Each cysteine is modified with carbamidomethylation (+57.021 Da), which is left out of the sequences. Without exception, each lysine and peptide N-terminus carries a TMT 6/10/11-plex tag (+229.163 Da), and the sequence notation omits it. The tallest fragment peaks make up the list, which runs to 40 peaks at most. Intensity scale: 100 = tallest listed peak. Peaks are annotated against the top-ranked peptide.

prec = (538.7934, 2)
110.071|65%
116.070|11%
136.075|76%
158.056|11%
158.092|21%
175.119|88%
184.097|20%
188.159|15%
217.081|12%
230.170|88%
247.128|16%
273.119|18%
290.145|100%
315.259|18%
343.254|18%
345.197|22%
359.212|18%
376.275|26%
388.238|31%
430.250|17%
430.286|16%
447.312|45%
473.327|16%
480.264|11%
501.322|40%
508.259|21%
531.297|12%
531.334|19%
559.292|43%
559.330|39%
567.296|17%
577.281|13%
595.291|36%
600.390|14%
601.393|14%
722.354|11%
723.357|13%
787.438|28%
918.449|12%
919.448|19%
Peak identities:
158.09 → y1-NH3+
175.12 → y1+
230.17 → tag ion
273.12 → y2-NH3+
290.15 → y2+
315.26 → a1+
343.25 → b1+
430.29 → b2+
531.33 → a3+
559.33 → b3+
787.44 → b5+
Candidates, best first:
1) LSELDDR (confidence 98%)
Mods: only the fixed ones
Calculated mass: 1075.5712 Da
Precursor mass error: +0.9 ppm
Backbone bonds with an ion: 5 of 6
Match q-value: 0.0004
Residues the ladder does not order: L4-D5

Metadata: The sample analysed here came from Homo sapiens. Conditions of this sample: strain: KKU-213; material: biliary tract cancer cells; extract: whole proteome. Digestion protease: trypsin. MS/MS acquired on Q Exactive.